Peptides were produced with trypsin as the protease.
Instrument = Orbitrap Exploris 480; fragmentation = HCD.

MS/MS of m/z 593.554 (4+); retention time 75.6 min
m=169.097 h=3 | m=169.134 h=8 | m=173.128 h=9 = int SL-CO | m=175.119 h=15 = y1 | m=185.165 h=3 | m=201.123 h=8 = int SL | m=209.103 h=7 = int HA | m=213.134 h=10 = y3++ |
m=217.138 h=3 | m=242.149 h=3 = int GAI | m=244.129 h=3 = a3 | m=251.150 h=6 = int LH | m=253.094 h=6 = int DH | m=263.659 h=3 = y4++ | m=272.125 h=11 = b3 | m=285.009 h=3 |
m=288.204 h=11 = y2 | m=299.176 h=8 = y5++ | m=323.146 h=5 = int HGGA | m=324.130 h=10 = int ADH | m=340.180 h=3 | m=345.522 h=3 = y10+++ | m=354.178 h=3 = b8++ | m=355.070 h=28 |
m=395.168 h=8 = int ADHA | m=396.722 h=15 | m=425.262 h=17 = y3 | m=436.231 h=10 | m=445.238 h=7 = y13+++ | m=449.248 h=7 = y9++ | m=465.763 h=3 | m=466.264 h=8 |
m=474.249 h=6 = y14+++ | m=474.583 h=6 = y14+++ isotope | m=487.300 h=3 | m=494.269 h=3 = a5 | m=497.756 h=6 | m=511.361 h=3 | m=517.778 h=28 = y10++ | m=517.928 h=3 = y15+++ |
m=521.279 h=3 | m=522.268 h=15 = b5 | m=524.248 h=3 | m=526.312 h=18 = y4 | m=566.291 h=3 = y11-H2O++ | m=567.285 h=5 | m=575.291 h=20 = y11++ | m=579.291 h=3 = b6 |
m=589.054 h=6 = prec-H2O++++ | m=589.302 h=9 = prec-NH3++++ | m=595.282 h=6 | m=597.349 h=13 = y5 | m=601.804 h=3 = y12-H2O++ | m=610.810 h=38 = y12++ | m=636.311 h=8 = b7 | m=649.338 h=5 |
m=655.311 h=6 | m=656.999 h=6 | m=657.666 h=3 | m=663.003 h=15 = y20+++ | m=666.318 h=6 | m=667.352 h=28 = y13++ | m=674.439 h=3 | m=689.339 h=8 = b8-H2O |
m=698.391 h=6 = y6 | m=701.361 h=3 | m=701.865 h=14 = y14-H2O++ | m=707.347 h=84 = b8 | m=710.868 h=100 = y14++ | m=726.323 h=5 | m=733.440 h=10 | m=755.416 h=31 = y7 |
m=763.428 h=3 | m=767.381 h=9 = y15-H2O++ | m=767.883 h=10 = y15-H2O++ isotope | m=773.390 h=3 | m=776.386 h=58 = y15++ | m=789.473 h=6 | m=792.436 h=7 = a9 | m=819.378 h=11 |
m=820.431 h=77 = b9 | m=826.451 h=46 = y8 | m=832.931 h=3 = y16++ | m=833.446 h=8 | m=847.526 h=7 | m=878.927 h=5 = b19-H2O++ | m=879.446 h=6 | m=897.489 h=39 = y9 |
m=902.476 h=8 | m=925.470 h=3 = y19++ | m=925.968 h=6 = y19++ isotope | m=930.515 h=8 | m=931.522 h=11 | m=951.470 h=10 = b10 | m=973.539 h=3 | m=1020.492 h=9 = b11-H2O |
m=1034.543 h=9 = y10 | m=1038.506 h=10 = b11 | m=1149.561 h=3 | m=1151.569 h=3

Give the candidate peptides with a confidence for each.
* N(+0.98)GVLHGGAIMSLADHAAGTATHLR (confidence 98%)

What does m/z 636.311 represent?
You are looking at b7 at m/z 636.311, which corresponds to the first 7 residues (NGVLHGG), charge 1+.